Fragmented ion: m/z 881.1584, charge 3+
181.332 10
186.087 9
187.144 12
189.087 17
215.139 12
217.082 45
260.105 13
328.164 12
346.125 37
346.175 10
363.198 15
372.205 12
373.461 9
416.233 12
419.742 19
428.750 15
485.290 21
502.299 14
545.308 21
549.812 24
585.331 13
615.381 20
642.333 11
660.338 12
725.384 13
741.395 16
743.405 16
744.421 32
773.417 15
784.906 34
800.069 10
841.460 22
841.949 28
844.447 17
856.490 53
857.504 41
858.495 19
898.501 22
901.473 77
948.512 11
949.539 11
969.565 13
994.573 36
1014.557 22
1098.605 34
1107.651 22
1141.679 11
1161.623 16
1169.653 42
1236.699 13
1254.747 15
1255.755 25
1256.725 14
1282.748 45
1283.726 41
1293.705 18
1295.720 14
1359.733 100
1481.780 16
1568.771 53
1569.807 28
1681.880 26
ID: RLGSEVTLLEALPTFLGALDEAVAR
Reliability: confident, 99%
Modified residues: none | Molecular formula: C118H197N31O37 | Precursor mass error: +1.8 ppm | Bonds covered: 13 of 24 | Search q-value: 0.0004 | From protein: Dihydrolipoyl dehydrogenase (lpdA2, Q1LFJ3) | Protein positions: 327-351 | Organism: Cupriavidus metallidurans | Measured neutral mass: 2640.453 Da | Residues the ladder does not order: R1-T7, P13-T14, E21-R25
Identified fragments: 545.31: y5; 660.34: y6; 773.42: y7; 844.45: y8; 901.47: y9; 1014.56: y10; 1161.62: y11; 1359.73: y13; 743.41: b7; 372.21: b7^2+; 856.49: b8; 428.75: b8^2+; 969.57: b9; 485.29: b9^2+; 1098.61: b10; 549.81: b10^2+; 1169.65: b11; 585.33: b11^2+; 1282.75: b12; 725.38: b7-H2O; 363.20: b7-H2O^2+; 419.74: b8-H2O^2+; 1254.75: a12; 187.14: internal TL-CO; 215.14: internal TL; 328.16: internal PTF-H2O; 346.18: internal PTF
Likely co-fragmented peptide: TDEESGQTIISGMGELHLEILVDR [z=3] - 217.08: b2; 346.13: b3; 502.30: y4; 615.38: y5; 744.42: y6; 857.50: y7; 994.57: y8; 1107.65: y9; 1236.70: y10; 1481.78: y13

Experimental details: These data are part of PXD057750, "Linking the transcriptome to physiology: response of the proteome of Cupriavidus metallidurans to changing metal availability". organism=Cupriavidus metallidurans CH34. Experimental condition: medium: Tris-buffered mineral salt medium with sodium gluconate. The proteins had been digested by trypsin. How were the spectra acquired? On Orbitrap Exploris 480, using HCD.